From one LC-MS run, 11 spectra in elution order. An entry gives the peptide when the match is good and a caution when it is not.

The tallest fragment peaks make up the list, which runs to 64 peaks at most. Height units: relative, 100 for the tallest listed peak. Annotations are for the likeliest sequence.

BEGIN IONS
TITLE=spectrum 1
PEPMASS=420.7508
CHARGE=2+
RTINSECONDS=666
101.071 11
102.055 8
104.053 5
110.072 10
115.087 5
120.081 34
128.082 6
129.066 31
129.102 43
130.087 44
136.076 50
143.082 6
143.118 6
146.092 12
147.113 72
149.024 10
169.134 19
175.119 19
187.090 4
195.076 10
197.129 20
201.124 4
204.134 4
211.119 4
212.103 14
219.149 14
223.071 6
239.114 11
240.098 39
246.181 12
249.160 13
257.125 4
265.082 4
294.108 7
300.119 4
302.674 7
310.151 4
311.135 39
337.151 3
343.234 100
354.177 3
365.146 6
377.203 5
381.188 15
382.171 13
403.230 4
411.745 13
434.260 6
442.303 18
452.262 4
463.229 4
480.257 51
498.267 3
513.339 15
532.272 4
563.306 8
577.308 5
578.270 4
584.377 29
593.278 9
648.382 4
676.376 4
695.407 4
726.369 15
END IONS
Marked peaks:
343.234: y3
147.113: y1
480.257: b5-H2O
130.087: y1-NH3
129.102: y1-H2O
240.098: b2-NH3
311.135: b3-NH3
584.377: y6
197.129: VP internal
169.134: VP-CO internal
442.303: y4
381.188: b4-H2O
513.339: y5
382.171: b4-NH3
411.745: precursor-H2O(2+)
246.181: y2
239.114: b2-H2O
101.071: a1
143.082: AA internal
115.087: AA-CO internal
577.308: b6-H2O
676.376: b7-H2O
695.407: y7-NH3
257.125: b2
310.151: b3-H2O
498.267: b5
Leading candidate: QQAAVPVK
Assignment confidence: 0.99
Could also be: -

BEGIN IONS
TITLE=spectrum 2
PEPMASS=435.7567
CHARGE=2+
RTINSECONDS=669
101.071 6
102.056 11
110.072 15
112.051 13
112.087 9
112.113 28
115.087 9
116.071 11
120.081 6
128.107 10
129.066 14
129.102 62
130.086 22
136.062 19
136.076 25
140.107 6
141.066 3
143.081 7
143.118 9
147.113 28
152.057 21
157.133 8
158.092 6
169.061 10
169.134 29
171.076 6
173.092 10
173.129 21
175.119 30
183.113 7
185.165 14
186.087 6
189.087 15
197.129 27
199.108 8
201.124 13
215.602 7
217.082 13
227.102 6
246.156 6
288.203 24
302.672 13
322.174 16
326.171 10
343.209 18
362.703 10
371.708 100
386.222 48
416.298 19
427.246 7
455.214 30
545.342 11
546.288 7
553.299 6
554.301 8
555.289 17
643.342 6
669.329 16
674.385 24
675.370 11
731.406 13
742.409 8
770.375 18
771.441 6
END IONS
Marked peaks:
129.102: y1-H2O
386.222: y6(2+)
455.214: b4
169.134: a2
147.113: y1
197.129: b2
674.385: y5
130.086: y1-NH3
416.298: y3
102.056: imm E
545.342: y4
326.171: b3
362.703: b6(2+)
112.087: imm R-NH3
427.246: precursor-NH3(2+)
771.441: y6
Leading candidate: VPEELRK
Assignment confidence: 0.75
Could also be: -

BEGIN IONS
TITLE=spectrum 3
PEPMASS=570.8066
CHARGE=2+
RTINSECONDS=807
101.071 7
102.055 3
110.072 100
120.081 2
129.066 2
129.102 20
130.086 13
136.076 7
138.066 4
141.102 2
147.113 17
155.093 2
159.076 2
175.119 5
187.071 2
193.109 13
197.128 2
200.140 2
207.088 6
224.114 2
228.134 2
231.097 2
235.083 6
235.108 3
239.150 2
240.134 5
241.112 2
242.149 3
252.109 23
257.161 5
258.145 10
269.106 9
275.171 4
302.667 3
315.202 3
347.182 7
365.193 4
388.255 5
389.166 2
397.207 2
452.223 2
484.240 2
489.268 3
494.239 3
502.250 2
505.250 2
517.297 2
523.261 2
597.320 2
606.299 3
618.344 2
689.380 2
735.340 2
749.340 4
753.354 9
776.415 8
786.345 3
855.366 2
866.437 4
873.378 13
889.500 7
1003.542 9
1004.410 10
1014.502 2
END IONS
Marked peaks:
110.072: imm H
252.109: b2
129.102: y1-H2O
147.113: y1
130.086: y1-NH3
258.145: y2-NH3
753.354: b7
1003.542: y9
776.415: y7
889.500: y8
347.182: b3-H2O
101.071: imm Q
235.083: b2-NH3
388.255: y3
257.161: y2-H2O
275.171: y2
866.437: b8
365.193: b3
606.299: b6-H2O
102.055: imm E
242.149: LQ internal
689.380: y6
200.140: NL-CO internal
735.340: b7-H2O
618.344: y5
224.114: a2
452.223: b4
228.134: NL internal
523.261: b5
159.076: SA internal
231.097: TE internal
505.250: b5-H2O
389.166: SATE internal
517.297: y4
Leading candidate: HNLSATELQK
Assignment confidence: 0.99
Could also be: -

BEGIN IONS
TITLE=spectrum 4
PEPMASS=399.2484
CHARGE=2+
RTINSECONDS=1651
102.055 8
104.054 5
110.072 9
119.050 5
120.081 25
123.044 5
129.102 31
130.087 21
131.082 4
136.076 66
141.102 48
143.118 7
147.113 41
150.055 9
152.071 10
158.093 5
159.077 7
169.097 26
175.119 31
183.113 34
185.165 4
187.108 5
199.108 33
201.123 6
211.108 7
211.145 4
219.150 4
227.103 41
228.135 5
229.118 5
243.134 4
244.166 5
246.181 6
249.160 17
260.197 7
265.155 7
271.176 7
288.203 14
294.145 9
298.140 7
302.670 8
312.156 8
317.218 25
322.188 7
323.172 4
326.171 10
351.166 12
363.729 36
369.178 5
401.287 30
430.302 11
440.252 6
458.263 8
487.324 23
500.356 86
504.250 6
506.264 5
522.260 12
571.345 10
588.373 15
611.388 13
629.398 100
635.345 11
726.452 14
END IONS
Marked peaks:
629.398: y5
500.356: y4
141.102: a2
363.729: y6(2+)
175.119: y1
401.287: y3
169.097: b2
726.452: y6
288.203: y2
611.388: y5-H2O
326.171: PEV internal
102.055: imm E
298.140: b3
271.176: y2-NH3
158.093: y1-NH3
Leading candidate: APEVILR
Assignment confidence: 0.99
Could also be: -

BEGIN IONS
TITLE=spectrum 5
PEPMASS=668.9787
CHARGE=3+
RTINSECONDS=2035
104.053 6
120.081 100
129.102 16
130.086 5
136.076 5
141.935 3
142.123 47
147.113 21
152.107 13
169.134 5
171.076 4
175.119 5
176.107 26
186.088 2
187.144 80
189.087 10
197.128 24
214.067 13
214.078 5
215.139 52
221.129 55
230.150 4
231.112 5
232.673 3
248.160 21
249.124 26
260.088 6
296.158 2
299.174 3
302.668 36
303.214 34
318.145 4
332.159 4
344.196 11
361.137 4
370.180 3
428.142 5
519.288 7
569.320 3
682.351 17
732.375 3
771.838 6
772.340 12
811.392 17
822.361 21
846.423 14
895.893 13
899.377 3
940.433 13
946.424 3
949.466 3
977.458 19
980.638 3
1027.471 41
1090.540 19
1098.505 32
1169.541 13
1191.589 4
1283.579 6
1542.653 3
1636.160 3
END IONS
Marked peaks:
120.081: imm F
187.144: a2
221.129: TF-CO internal
215.139: b2
1027.471: y8
303.214: y2
1098.505: y9
249.124: TF internal
197.128: b2-H2O
822.361: y15(2+)
147.113: y1
811.392: y6
682.351: y5
129.102: y1-H2O
940.433: y7
1169.541: y10
895.893: y16(2+)
344.196: b3-H2O
189.087: TS internal
519.288: y4
1283.579: y11
771.838: y14(2+)
260.088: SGD internal
136.076: imm Y
231.112: TF-H2O internal
130.086: y1-NH3
171.076: TS-H2O internal
361.137: TSGD internal
1542.653: y14
946.424: y17(2+)
186.088: NA internal
Leading candidate: ITFTSGDNAASEEYTDRK
Assignment confidence: 0.99
Could also be: -

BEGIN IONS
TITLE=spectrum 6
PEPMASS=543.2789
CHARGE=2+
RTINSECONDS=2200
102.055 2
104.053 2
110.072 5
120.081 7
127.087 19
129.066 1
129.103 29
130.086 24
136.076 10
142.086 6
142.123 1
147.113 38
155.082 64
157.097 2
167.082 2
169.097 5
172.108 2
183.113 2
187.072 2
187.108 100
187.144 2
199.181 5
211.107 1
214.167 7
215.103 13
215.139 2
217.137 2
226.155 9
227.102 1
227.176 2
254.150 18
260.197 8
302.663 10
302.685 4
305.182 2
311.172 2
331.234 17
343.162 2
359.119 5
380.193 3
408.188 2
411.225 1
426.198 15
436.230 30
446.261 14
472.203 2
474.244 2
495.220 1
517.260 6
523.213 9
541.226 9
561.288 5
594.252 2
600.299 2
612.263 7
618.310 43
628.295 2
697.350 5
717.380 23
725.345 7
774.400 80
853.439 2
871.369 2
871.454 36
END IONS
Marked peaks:
187.108: a2
774.400: y8
155.082: PG internal
618.310: y6
147.113: y1
871.454: y9
436.230: y9(2+)
129.103: y1-H2O
130.086: y1-NH3
717.380: y7
127.087: PG-CO internal
254.150: VPG internal
331.234: y3
426.198: PGVGD internal
446.261: y4
215.103: b2
541.226: PGVGDD internal
260.197: y2
359.119: GDDA internal
561.288: y5
157.097: GV internal
187.072: DA internal
853.439: y9-H2O
311.172: PGVG internal
600.299: y6-H2O
Leading candidate: DVPGVGDDALK
Assignment confidence: 0.99
Could also be: -

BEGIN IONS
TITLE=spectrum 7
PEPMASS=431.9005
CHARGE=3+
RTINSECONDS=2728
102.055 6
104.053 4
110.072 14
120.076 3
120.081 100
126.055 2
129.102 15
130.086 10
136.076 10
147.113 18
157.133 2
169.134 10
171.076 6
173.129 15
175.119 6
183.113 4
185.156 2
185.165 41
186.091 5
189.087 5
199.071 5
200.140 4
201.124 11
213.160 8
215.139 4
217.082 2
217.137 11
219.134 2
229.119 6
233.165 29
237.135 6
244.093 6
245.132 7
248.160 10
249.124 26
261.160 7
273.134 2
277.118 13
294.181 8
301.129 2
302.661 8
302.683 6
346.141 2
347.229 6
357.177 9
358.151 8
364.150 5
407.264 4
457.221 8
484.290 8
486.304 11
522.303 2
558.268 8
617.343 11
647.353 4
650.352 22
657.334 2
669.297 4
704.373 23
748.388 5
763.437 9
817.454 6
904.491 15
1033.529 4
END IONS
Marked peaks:
120.081: imm F
233.165: a2
249.124: FE-CO internal
704.373: y6
147.113: y1
904.491: y8
173.129: SL-CO internal
129.102: y1-H2O
110.072: imm H
277.118: FE internal
201.124: SL internal
248.160: y2
136.076: imm Y
130.086: y1-NH3
358.151: GYH internal
457.221: GYHV internal
484.290: y4
261.160: b2
237.135: HV internal
102.055: imm E
347.229: y3
817.454: y7
199.071: ES-H2O internal
364.150: FES internal
189.087: ES-CO internal
647.353: y5
1033.529: y9
183.113: SL-H2O internal
217.082: ES internal
273.134: YH-CO internal
346.141: FES-H2O internal
301.129: YH internal
Leading candidate: IFESLGYHVTK
Assignment confidence: 0.99
Could also be: -

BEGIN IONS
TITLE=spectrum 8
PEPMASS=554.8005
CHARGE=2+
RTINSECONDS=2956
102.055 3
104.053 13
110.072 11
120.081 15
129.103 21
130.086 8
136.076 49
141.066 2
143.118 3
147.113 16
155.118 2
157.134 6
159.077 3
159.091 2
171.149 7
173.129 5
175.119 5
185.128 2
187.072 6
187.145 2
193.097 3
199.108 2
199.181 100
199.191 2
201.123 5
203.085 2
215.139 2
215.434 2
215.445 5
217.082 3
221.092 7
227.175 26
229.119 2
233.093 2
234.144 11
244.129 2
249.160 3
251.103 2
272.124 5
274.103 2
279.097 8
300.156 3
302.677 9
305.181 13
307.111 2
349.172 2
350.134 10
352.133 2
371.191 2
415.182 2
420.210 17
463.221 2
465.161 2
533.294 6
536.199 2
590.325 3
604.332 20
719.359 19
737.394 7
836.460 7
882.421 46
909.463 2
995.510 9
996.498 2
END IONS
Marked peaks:
199.181: a2
136.076: imm Y
882.421: y8
227.175: b2
129.103: y1-H2O
604.332: y6
719.359: y7
420.210: y4
147.113: y1
305.181: y3
234.144: y2
350.134: YDA internal
995.510: y9
130.086: y1-NH3
279.097: YD internal
187.072: DA internal
157.134: AI-CO internal
533.294: y5
201.123: ID-CO internal
159.077: AS internal
300.156: DAI internal
229.119: ID internal
251.103: YD-CO internal
415.182: DAID internal
274.103: DAS internal
185.128: AI internal
371.191: AIDA internal
141.066: AS-H2O internal
463.221: LYDA internal
Leading candidate: LLYDAIDASK
Assignment confidence: 0.99
Could also be: -

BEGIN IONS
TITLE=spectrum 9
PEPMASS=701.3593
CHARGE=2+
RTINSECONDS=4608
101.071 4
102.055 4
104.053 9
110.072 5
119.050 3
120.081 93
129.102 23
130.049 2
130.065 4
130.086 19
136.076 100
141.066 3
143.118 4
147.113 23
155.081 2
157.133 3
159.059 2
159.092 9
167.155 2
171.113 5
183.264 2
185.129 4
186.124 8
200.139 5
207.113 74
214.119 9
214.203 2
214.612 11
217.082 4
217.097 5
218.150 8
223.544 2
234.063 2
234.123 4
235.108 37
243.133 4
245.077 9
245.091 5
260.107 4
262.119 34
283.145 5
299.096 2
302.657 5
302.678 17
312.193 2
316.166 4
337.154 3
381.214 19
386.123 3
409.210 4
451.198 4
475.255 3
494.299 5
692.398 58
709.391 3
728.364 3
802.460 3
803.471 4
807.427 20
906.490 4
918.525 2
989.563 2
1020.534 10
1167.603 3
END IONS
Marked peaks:
136.076: imm Y
120.081: imm F
207.113: a2
692.398: y6
235.108: b2
262.119: FN internal
129.102: y1-H2O
147.113: y1
807.427: y7
381.214: y3
130.086: y1-NH3
1020.534: y9
214.119: NV internal
218.150: y2
186.124: NV-CO internal
200.139: y2-H2O
494.299: y4
217.097: b2-H2O
234.123: FN-CO internal
906.490: y8
1167.603: y10
475.255: PTLY internal
312.193: PTL internal
Leading candidate: AYFNVDPTLYAK
Assignment confidence: 0.99
Could also be: -

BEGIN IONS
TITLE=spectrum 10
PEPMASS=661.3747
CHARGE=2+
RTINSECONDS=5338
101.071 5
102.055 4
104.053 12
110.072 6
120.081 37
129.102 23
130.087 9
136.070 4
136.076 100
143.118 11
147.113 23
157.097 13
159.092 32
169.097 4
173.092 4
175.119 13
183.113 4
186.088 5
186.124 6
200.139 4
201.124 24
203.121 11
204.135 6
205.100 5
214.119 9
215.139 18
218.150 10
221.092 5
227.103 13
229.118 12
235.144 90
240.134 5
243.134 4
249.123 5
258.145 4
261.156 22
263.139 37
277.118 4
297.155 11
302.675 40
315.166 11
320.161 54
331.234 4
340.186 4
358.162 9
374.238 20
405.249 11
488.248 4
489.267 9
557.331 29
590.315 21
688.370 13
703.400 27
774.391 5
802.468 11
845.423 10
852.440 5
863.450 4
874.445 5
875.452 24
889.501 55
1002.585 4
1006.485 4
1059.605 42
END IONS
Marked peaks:
136.076: imm Y
235.144: a2
889.501: y9
320.161: b3
1059.605: y11
263.139: b2
703.400: y7
201.124: IS internal
129.102: y1-H2O
147.113: y1
261.156: y3
590.315: y6
374.238: y4
215.139: IT internal
229.118: DL internal
802.468: y8
130.087: y1-NH3
489.267: y5
186.124: y2-H2O
204.135: y2
221.092: YG internal
240.134: GIS-H2O internal
1002.585: y10
183.113: IS-H2O internal
258.145: GIS internal
Leading candidate: VYGISVITDLGGK
Assignment confidence: 0.99
Could also be: -

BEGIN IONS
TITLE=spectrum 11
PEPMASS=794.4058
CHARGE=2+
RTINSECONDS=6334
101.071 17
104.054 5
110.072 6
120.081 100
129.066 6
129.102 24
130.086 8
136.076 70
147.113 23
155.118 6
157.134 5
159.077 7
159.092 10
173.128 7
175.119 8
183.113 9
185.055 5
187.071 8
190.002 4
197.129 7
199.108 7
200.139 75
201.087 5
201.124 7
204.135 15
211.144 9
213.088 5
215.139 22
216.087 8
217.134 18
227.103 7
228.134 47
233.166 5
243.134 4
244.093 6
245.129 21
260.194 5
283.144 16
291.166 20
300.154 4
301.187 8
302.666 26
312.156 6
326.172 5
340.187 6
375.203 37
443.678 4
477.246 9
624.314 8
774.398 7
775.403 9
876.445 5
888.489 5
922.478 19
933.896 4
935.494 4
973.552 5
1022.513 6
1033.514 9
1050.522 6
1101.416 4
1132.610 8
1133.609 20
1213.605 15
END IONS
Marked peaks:
120.081: imm F
200.139: a2
136.076: imm Y
228.134: b2
375.203: b3
129.102: y1-H2O
147.113: y1
291.166: y3
922.478: y8
101.071: imm Q
1213.605: y10
204.135: y2
159.092: imm W
477.246: y4
1033.514: y9-NH3
130.086: y1-NH3
624.314: y5
Leading candidate: NLFYQGQLFWSGK
Assignment confidence: 0.99
Could also be: -

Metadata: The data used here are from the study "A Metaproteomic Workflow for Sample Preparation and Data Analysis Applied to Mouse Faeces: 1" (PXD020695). Recorded for this sample: organism: mouse gut metagenome; material: faeces. Digestion of the proteins employed trypsin. The instrument in this experiment was Q Exactive HF; ions were fragmented by HCD.